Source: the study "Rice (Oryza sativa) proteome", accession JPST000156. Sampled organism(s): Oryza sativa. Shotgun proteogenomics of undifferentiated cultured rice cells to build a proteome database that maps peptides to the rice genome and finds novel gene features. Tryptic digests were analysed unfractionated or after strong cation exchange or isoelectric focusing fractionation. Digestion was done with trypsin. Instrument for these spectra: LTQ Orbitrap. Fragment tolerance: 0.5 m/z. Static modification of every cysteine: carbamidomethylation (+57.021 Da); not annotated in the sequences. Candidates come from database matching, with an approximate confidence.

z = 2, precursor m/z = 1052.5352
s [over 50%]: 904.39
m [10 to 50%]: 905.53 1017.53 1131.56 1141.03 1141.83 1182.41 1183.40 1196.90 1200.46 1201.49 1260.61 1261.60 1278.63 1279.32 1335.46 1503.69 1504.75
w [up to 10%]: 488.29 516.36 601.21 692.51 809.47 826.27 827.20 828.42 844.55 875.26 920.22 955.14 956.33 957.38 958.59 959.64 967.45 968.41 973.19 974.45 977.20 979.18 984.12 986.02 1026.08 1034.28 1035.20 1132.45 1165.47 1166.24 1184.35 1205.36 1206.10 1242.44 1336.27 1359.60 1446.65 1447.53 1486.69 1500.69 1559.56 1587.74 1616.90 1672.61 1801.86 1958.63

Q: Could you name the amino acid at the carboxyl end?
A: Lysine (K).

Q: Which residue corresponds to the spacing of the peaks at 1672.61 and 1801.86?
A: The peaks are 129.25 apart, matching glutamate (E) with residue mass 129.04.

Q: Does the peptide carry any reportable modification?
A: The answer is no.

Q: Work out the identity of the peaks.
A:
mz,ion
904.39,y8
1260.61,y11
1200.46,b11
905.53,y8 iso1
1183.40,b11-17
1503.69,y14
1201.49,b11 iso1
1261.60,y11 iso1
1182.41,b11-18
1504.75,y14 iso1
1131.56,y10
1017.53,y9
827.20,b8-17
1446.65,y13
1184.35,b11-17 iso1
1132.45,y10 iso1
601.21,b5
826.27,b8-18
1672.61,b15
1359.60,y12
956.33,b9-17
1559.56,b14
1447.53,y13 iso1
488.29,b4
1616.90,y15
692.51,y6
1486.69,y14-17
1801.86,b16

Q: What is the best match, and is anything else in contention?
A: MLNEIGSVENIPDFIEGVK (99%)

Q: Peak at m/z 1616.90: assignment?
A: What appears at m/z 1616.90 is y15, namely the last 15 residues (IGSVENIPDFIEGVK), charge 1+.

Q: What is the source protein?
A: Citrate synthase (Os02g0232400, Q0E2K1), residues 362 to 380; it is shared, with other genes numbering 3.

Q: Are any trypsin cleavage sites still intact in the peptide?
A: The peptide contains none.

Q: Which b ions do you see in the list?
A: b4, b5, b11, b14, b15 and b16.